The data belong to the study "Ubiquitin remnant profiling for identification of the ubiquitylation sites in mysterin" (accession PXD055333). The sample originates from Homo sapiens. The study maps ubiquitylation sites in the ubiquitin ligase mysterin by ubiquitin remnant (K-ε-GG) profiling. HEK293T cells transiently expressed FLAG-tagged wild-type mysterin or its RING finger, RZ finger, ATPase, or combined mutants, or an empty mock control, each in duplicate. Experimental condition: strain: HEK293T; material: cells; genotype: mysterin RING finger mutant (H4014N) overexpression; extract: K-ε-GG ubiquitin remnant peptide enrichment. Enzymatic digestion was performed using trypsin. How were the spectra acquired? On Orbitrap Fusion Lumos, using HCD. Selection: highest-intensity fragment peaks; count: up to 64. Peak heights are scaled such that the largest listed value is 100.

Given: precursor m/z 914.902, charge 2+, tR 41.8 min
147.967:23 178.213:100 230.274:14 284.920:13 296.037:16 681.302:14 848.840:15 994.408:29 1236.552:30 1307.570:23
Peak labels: {"y9": 1236.55, "y8": 994.41, "y10": 1307.57}
What it could be:
* GSFETAK(+114.04)EC(+57.02)GQMQNK (confidence 60%)
Neutral mass: 1827.789 Da